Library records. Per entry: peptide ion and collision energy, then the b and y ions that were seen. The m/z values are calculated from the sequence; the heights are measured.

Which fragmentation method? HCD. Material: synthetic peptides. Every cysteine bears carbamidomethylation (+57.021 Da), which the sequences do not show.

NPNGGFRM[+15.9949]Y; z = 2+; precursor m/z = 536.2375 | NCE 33
182.08: 251 y1
212.10: 418 b2
316.65: 8 y4(2+)
326.15: 78 b3
329.12: 88 y2
345.16: 26 y5(2+)
373.67: 26 y6(2+)
383.17: 18 b4
430.69: 14 y7(2+)
479.22: 682 y8(2+)
485.22: 252 y3
632.29: 166 y4
689.31: 286 y5
743.36: 13 b7
746.33: 999 y6
860.37: 578 y7
957.42: 44 y8

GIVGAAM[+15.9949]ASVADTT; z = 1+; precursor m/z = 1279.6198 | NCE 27
327.20: 33 b4
398.24: 111 b5
469.28: 301 b6
616.31: 515 b7
664.31: 41 y7
687.35: 999 b8
774.38: 701 b9
811.35: 224 y8
873.45: 574 b10
882.39: 156 y9
944.49: 494 b11
1010.45: 215 y11
1059.51: 385 b12
1109.51: 149 y12
1160.56: 257 b13

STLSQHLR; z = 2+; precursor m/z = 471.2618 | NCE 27
175.12: 180 y1
189.09: 351 b2
277.16: 16 y4(2+)
288.20: 120 y2
302.17: 41 b3
320.68: 161 y5(2+)
377.22: 661 y6(2+)
389.20: 31 b4
425.26: 222 y3
427.75: 186 y7(2+)
553.32: 225 y4
640.35: 999 y5
654.32: 45 b6
753.44: 615 y6
767.40: 42 b7
854.48: 18 y7